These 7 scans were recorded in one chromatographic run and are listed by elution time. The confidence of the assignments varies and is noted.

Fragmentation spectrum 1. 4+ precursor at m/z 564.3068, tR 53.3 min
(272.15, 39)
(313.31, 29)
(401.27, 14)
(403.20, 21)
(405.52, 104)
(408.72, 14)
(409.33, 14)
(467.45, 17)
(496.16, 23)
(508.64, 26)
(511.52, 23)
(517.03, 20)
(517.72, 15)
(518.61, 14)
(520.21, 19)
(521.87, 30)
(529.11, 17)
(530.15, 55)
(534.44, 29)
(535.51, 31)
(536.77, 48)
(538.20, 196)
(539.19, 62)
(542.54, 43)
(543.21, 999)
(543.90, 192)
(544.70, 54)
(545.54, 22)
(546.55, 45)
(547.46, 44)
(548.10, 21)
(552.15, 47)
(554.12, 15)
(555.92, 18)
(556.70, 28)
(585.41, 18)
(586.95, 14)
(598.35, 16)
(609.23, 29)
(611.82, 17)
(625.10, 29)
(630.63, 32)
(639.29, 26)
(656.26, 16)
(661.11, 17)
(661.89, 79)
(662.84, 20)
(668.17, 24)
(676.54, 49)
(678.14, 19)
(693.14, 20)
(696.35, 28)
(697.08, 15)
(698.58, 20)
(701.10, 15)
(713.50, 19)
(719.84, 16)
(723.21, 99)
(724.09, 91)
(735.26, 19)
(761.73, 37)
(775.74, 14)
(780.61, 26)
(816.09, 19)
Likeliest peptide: [+57.0215]-NLLNRHEVILADIASHEPR [weak, 55%]; or NLLNRH[+57.0215]EVILADIASHEPR [very weak, 15%]; or none of these [very weak, 30%]
These differ only in where the modification sits.
Assigned peaks, taking the likeliest candidate: 272.15 y(2); 405.52 y(7)²⁺; 538.20 y(4); 539.19 y(4)+i; 543.90 b(14)³⁺; 625.10 y(5); 696.35 y(6); 723.21 b(12)²⁺

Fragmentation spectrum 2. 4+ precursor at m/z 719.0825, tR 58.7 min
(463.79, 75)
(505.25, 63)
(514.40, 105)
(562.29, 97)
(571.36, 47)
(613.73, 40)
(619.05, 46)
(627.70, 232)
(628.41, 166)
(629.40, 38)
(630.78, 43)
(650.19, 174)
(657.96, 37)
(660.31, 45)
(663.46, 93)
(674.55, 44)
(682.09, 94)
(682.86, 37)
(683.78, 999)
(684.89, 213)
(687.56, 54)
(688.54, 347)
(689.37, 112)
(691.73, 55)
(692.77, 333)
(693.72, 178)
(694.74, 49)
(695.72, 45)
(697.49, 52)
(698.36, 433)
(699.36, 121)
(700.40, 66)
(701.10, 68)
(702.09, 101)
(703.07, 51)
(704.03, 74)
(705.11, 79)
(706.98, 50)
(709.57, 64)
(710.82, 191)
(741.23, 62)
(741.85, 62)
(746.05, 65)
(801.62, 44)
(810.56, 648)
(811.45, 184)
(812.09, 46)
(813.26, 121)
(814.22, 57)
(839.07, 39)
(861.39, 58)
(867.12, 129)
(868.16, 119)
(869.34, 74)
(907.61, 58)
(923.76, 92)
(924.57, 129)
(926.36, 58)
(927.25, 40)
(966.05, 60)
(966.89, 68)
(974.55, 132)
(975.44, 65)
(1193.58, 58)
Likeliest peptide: [+57.0215]-THSDSDILTNIEDPSSHVPEFSSSSK [very weak, 25%]; or TH[+57.0215]SDSDILTNIEDPSSHVPEFSSSSK [very weak, 10%]; or none of these [moderate, 65%]
These differ only in where the modification sits.
Assigned peaks, taking the likeliest candidate: 514.40 b(9)²⁺; 627.70 b(11)²⁺; 650.19 y(18)³⁺; 688.54 y(13)²⁺; 692.77 b(12)²⁺; 746.05 y(14)²⁺; 810.56 y(15)²⁺; 813.26 b(7); 814.22 b(7)+i; 867.12 y(16)²⁺; 923.76 y(17)²⁺; 926.36 b(8); 927.25 b(8)+i; 974.55 y(18)²⁺

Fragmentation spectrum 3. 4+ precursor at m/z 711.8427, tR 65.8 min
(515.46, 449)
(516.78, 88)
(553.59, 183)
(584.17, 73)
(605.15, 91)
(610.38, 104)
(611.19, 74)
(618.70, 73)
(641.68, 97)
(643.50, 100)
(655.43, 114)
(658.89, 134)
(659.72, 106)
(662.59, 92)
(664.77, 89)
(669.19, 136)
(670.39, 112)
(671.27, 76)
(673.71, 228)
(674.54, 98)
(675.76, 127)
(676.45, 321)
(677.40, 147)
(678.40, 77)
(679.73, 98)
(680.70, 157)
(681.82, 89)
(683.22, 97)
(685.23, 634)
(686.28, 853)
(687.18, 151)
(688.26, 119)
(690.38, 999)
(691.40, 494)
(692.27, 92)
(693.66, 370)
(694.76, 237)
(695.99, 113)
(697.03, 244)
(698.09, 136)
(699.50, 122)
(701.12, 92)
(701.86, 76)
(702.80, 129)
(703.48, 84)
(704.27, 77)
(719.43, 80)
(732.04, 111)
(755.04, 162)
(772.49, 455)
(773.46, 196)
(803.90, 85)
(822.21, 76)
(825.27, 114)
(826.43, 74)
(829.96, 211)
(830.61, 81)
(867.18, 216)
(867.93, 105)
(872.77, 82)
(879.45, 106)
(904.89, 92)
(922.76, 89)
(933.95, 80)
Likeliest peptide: ILDELLQTC[+57.0215]VDPQDC[+57.0215]PVC[+57.0215]EVAGRR with an M+1 precursor [weak, 45%]; or none of these [weak, 55%]
Assigned peaks: 515.46 y(13)³⁺; 584.17 b(5); 690.38 b(12)-H2O²⁺; 699.50 b(12)²⁺; 772.49 y(13)²⁺; 829.96 y(14)²⁺; 879.45 y(15)²⁺

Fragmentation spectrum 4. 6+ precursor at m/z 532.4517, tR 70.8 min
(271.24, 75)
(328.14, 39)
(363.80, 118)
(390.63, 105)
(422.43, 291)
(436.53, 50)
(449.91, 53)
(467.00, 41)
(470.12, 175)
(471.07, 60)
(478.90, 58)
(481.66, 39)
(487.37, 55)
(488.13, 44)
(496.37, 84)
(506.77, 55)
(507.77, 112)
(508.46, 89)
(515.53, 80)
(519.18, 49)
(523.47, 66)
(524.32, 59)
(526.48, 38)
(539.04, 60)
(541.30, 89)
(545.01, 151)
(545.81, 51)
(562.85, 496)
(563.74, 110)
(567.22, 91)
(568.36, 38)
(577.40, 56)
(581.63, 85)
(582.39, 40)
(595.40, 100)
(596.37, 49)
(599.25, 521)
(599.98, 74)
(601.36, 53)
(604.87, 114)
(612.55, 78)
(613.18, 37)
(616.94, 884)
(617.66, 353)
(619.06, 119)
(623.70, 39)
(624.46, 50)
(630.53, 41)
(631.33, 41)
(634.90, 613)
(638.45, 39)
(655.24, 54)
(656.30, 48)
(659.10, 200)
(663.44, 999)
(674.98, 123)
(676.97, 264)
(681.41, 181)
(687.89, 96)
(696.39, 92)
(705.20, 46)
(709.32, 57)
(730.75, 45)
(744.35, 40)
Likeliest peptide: VADALANAAGH[+57.0215]LDDLPGALSALSDLHAHKLR [very weak, 10%]; or VADALANAAGHLDD[+57.0215]LPGALSALSDLHAHKLR [very weak, 5%]; or VADALANAAGHLDDLPGALSALSDLHAH[+57.0215]KLR [very weak, 5%]; or VADALANAAGHLDDLPGALSALSDLH[+57.0215]AHKLR [very weak, 5%]; or none of these [moderate, 75%]
These differ only in where the modification sits.
Assigned peaks, taking the likeliest candidate: 470.12 b(5); 471.07 b(5)+i; 541.30 b(6); 562.85 y(16)³⁺; 581.63 b(12)²⁺; 595.40 y(10)²⁺; 624.46 y(5); 655.24 b(7); 696.39 b(14)²⁺

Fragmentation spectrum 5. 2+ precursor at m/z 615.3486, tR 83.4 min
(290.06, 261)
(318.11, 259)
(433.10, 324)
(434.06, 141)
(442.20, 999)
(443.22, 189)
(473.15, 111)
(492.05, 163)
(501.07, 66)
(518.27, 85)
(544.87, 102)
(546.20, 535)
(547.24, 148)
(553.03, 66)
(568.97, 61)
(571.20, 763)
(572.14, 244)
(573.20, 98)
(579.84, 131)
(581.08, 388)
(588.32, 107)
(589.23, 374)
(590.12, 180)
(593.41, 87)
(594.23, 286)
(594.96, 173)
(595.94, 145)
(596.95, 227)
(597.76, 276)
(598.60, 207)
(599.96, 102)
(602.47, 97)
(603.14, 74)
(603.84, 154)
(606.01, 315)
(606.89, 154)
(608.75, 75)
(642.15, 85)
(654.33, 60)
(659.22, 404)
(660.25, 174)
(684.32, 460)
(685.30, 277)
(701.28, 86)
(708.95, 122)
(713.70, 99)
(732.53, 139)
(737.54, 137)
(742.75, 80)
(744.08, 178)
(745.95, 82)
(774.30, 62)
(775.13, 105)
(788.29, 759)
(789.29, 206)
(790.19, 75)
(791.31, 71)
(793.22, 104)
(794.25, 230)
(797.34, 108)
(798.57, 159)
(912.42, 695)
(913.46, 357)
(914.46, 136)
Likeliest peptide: [+57.0215]-FLDLLEPLGR [moderate, 70%]; or none of these [very weak, 30%]
Assigned peaks: 290.06 a(2); 318.11 b(2); 433.10 b(3); 442.20 y(4); 443.22 y(4)+i; 518.27 a(4); 546.20 b(4); 547.24 b(4)+i; 571.20 y(5); 572.14 y(5)+i; 606.01 p-H2O²⁺; 659.22 b(5); 660.25 b(5)+i; 684.32 y(6); 788.29 b(6); 789.29 b(6)+i; 797.34 y(7); 912.42 y(8); 913.46 y(8)+i

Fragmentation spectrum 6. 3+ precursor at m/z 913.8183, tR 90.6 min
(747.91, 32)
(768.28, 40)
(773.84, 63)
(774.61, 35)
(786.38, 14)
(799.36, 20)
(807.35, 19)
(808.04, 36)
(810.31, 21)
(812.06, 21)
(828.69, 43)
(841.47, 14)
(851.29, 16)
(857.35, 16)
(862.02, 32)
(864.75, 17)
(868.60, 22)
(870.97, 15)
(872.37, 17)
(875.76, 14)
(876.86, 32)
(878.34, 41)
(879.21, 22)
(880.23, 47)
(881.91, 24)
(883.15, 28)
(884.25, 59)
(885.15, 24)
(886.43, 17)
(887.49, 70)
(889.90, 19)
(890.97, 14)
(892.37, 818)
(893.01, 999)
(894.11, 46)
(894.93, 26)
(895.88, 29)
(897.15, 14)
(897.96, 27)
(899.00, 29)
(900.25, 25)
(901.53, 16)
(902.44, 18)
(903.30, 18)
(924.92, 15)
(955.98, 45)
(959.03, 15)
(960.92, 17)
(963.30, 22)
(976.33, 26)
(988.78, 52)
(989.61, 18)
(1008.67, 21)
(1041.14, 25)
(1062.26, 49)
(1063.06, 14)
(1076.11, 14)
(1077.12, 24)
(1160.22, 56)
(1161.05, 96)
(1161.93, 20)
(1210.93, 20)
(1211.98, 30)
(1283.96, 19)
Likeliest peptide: no confident match

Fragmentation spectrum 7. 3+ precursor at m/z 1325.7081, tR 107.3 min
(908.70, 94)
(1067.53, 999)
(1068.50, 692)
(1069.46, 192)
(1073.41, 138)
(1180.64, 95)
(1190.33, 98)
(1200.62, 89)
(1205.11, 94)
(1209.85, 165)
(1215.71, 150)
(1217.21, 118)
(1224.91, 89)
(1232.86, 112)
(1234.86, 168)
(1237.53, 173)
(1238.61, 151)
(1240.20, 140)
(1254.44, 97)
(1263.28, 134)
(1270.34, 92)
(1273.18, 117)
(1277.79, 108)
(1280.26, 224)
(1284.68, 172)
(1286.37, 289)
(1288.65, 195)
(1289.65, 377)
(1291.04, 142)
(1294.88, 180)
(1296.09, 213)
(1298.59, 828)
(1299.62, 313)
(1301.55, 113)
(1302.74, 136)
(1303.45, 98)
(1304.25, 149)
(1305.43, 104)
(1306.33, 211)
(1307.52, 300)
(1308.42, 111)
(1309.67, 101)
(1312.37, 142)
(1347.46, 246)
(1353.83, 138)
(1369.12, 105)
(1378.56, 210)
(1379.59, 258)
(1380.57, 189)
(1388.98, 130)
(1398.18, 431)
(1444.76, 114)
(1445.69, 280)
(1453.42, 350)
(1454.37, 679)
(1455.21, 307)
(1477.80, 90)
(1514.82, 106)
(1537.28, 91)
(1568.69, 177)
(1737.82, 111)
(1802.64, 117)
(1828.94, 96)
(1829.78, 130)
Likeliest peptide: FYTDPVEAVKDIPN[+0.9840]GATLLVGGFGLC[+57.0215]GIPENLIGALLK with an M+2 precursor [weak, 60%]; or none of these [weak, 40%]
Assigned peaks: 1067.53 y(10); 1068.50 y(10)+i; 1180.64 y(11); 1237.53 y(12) or a(11); 1288.65 b(25)²⁺; 1298.59 y(26)²⁺; 1378.56 b(12); 1444.76 b(28)-H2O²⁺; 1453.42 b(28)²⁺; 1828.94 y(18); 1829.78 y(18)+i

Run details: The peptides result from digestion with trypsin. Fragmentation | CID. MS2 resolution: low (0.5 m/z tolerance).